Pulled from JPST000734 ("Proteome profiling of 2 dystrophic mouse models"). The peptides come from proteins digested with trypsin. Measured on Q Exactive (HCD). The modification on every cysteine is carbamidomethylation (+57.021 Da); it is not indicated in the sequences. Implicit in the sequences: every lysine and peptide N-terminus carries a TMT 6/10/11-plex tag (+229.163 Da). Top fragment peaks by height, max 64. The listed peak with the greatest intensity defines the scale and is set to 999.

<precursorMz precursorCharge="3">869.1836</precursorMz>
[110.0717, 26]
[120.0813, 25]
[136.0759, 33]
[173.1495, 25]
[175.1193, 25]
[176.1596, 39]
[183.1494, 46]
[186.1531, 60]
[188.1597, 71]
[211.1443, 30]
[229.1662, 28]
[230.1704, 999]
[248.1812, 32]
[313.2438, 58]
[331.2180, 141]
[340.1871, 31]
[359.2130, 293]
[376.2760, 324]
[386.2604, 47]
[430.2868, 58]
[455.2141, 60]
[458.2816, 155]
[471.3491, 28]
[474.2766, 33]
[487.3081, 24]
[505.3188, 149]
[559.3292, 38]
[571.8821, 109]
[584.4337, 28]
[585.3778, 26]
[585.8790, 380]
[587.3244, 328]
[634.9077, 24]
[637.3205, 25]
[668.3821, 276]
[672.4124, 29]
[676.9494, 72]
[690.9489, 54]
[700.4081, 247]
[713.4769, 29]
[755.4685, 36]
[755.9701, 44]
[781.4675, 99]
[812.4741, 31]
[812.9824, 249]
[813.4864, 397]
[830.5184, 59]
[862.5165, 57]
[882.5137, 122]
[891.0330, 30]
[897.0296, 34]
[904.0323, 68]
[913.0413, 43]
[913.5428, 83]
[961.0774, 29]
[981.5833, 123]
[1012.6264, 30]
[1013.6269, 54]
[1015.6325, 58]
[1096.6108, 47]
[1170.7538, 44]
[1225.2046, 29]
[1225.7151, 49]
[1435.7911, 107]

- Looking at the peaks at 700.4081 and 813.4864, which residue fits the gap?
  Gap 113.0783: leucine or isoleucine (L/I), residue mass 113.0841.

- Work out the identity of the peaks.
  376.2760 y1, 505.3188 y2, 668.3821 y3, 781.4675 y4, 882.5137 y5, 981.5833 y6, 1096.6108 y7, 1435.7911 y10, 897.0296 y11++, 359.2130 b1, 458.2816 b2, 587.3244 b3, 700.4081 b4, 813.4864 b5, 1170.7538 b6, 585.8790 b6++, 690.9489 b8++, 755.4685 b9++, 812.9824 b10++, 862.5165 b11++, 913.0413 b12++, 487.3081 y2-H2O, 904.0323 b12-H2O++, 961.0774 b13-NH3++, 331.2180 a1, 430.2868 a2, 559.3292 a3, 672.4124 a4, 183.1494 int PI-CO, 211.1443 int PI, 340.1871 int PIE, 455.2141 int PIED, 471.3491 int LK, 584.4337 int LLK, 713.4769 int ELLK, 136.0759 imm(Y), 230.1704 whole tag, 755.9701 b9++ M+1, 913.5428 b12++ M+1

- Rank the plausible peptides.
  EVELLKPIEDVTIYEK
Posterior probability: 99%

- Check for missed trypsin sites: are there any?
  None were missed.

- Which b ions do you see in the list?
  b1, b2, b3, b4, b5, b6, b8, b9, b10, b11 and b12.

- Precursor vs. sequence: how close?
  We calculate m/z 869.1818, so the error is +2.1 ppm.

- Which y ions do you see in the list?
  y1, y2, y3, y4, y5, y6, y7, y10 and y11.